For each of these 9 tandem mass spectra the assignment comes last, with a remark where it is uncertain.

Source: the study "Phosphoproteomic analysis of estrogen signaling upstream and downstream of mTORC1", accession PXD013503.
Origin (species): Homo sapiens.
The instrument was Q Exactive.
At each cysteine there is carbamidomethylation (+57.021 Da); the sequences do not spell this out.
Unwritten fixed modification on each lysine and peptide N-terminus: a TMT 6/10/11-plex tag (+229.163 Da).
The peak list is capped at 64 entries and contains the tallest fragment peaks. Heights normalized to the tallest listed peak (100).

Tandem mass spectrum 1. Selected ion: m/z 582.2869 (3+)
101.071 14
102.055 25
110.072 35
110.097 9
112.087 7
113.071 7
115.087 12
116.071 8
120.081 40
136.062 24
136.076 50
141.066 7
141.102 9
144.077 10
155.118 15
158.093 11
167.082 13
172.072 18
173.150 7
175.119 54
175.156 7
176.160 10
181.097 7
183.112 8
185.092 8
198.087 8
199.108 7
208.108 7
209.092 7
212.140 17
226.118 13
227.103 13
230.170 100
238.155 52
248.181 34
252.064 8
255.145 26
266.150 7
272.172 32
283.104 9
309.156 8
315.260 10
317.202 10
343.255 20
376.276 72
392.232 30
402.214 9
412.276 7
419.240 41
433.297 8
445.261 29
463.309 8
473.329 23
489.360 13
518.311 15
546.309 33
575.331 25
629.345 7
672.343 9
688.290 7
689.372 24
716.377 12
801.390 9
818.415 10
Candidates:
1) SQTTS[Phospho]LENGVFPR 0.55
2) SQTT[Phospho]SLENGVFPR 0.40
Too few site-determining ions to place the modification firmly.
Protein: Folliculin-interacting protein 1 (FNIP1, Q8TF40); Taxon: Homo sapiens
Interpreted peaks (top candidate): [(101.071, "imm. Q"), (102.055, "imm. E"), (112.087, "imm. R-NH3"), (120.081, "imm. F"), (158.093, "y(1)-NH3"), (175.119, "y(1)"), (230.170, "intact tag"), (255.145, "y(2)-NH3"), (272.172, "y(2)"), (317.202, "b(1)"), (402.214, "y(3)-NH3"), (419.240, "y(3)"), (445.261, "b(2)"), (518.311, "y(4)"), (546.309, "b(3)"), (575.331, "y(5)"), (629.345, "b(4)-H2O"), (672.343, "y(6)-NH3"), (689.372, "y(6)"), (716.377, "b(5)-H3PO4"), (801.390, "y(7)-NH3"), (818.415, "y(7)")]

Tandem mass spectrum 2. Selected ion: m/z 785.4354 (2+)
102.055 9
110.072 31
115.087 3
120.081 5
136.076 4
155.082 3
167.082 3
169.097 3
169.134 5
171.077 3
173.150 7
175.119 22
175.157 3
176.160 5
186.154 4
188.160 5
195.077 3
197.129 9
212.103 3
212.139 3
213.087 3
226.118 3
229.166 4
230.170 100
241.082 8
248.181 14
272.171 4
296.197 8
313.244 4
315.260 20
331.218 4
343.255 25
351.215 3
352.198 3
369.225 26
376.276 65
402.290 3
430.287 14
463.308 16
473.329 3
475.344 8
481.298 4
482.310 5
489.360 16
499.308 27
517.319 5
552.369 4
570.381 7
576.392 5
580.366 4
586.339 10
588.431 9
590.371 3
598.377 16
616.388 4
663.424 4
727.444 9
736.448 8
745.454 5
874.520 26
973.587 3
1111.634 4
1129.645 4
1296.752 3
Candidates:
1) ISS[Phospho]VPNSLSK 0.98
Formula: C60[13C]8H119N14[15N]2O23P; Precursor mass error: -1.2 ppm; Cleavages seen: 8 of 9; Protein: DENN domain-containing protein 4C (DENND4C, Q5VZ89); Taxon: Homo sapiens
Interpreted peaks: [(230.170, "intact tag"), (315.260, "a(1)"), (343.255, "b(1)"), (376.276, "y(1)"), (402.290, "a(2)"), (430.287, "b(2)"), (463.308, "y(2)"), (499.308, "b(3)-H3PO4"), (576.392, "y(3)"), (598.377, "b(4)-H3PO4"), (663.424, "y(4)"), (736.448, "p-H3PO4++"), (874.520, "y(6)"), (973.587, "y(7)"), (1129.645, "y(9)-H3PO4")]

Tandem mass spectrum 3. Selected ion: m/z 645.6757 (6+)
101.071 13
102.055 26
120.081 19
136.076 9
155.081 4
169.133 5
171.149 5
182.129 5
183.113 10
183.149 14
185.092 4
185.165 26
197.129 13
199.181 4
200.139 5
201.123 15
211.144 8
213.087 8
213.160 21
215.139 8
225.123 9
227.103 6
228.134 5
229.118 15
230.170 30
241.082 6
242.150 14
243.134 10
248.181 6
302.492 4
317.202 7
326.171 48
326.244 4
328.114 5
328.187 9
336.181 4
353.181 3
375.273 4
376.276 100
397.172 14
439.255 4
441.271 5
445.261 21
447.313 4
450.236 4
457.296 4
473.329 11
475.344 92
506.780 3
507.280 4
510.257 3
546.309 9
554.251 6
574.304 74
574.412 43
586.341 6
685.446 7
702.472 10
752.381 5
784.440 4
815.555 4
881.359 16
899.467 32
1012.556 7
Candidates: none found

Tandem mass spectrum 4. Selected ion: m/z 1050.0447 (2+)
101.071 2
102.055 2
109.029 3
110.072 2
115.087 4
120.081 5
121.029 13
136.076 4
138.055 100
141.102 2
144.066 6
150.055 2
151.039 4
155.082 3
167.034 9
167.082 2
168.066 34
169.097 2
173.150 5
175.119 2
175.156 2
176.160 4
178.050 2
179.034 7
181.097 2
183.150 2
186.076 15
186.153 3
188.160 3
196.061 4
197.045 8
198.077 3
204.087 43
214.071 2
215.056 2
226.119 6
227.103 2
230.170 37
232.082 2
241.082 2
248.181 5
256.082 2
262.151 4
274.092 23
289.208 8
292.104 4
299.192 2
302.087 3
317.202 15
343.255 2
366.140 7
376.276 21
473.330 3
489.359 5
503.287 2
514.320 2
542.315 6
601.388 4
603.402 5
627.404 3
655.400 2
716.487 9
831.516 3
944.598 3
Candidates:
1) SPQIS[Phospho]MSDIDLNLK 0.70
2) SPQISMS[Phospho]DIDLNLK 0.30
Too few site-determining ions to place the modification firmly.
Protein: Neuroblast differentiation-associated protein AHNAK (AHNAK, Q09666); Taxon: Homo sapiens
Interpreted peaks (top candidate): [(101.071, "imm. Q"), (230.170, "intact tag"), (289.208, "a(1)"), (317.202, "b(1)"), (376.276, "y(1)"), (489.359, "y(2)"), (514.320, "a(3)"), (542.315, "b(3)"), (603.402, "y(3)"), (627.404, "a(4)"), (655.400, "b(4)"), (716.487, "y(4)"), (831.516, "y(5)"), (944.598, "y(6)")]

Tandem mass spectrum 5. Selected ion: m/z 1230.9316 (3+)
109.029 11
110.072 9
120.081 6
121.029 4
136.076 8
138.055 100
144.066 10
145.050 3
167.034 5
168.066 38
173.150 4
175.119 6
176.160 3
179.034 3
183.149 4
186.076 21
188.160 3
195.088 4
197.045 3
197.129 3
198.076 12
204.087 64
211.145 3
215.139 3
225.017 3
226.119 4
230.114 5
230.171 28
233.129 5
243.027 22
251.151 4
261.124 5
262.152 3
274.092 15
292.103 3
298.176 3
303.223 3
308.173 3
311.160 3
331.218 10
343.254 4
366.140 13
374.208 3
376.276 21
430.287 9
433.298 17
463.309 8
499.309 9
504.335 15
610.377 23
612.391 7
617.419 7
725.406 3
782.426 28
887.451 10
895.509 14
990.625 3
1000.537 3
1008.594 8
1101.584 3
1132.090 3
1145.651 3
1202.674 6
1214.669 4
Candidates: none found

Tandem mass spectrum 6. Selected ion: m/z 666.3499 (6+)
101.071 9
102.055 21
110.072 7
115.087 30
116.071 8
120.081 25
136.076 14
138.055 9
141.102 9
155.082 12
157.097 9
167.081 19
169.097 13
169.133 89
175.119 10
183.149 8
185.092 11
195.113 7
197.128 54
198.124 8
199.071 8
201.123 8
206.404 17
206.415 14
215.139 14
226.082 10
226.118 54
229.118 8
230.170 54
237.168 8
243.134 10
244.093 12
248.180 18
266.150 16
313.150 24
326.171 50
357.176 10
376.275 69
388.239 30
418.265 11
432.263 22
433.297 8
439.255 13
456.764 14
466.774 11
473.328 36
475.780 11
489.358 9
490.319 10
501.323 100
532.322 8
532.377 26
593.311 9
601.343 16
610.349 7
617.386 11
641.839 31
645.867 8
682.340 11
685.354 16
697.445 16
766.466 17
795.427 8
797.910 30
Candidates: not identified

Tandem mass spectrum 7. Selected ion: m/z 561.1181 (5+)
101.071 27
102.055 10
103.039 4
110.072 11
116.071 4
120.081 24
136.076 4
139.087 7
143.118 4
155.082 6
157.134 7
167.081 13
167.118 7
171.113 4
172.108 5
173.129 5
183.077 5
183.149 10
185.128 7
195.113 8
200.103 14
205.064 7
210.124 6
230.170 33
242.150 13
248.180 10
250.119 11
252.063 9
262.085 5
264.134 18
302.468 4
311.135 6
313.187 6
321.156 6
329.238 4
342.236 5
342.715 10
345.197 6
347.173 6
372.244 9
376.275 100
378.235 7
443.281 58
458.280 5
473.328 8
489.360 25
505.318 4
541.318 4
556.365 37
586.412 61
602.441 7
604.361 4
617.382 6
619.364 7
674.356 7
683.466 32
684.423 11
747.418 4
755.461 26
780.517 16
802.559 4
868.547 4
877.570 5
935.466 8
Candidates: unidentified

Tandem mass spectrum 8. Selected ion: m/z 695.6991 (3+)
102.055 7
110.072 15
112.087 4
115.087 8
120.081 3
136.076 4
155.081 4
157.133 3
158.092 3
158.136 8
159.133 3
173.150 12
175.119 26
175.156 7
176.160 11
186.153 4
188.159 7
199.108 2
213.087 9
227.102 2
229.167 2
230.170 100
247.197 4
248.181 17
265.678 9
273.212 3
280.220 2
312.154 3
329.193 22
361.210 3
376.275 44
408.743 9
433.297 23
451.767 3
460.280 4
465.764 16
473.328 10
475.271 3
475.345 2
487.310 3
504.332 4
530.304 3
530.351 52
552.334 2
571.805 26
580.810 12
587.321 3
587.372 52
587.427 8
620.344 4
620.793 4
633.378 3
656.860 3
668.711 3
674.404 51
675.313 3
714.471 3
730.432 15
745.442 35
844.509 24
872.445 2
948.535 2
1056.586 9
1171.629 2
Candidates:
1) KCS[Phospho]NPDVASGPGK as its M+1 isotope 0.99
Formula: C77[13C]12H150N20[15N]3O29PS; Cleavages seen: 9 of 12; Protein: Microtubule-associated serine/threonine-protein kinase 4 (MAST4, O15021); Taxon: Homo sapiens
Interpreted peaks: [(155.081, "internal-GP"), (213.087, "internal-PD"), (230.170, "intact tag"), (265.678, "y(3)++"), (312.154, "internal-PDV"), (329.193, "y(5)-NH3++"), (376.275, "y(1)"), (408.743, "b(3)-H3PO4++"), (433.297, "y(2)"), (465.764, "b(4)-H3PO4++"), (530.351, "y(3)"), (571.805, "b(6)-H3PO4++"), (587.372, "y(4)"), (587.427, "b(1)"), (620.793, "b(6)++"), (656.860, "b(8)-H3PO4++"), (674.404, "y(5)"), (730.432, "b(2)-NH3"), (745.442, "y(6)"), (844.509, "y(7)"), (1056.586, "y(9)")]

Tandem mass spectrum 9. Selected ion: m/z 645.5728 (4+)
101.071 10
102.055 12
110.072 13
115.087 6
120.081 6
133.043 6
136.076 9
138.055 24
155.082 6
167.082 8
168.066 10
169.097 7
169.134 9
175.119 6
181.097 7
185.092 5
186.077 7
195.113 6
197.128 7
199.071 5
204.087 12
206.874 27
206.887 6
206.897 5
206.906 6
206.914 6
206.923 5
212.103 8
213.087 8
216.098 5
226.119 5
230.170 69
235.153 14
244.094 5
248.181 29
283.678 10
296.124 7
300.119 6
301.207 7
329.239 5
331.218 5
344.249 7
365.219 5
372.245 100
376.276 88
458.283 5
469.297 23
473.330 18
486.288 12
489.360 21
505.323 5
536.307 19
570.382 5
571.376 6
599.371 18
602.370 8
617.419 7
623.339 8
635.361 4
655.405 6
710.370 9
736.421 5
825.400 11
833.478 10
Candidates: unassigned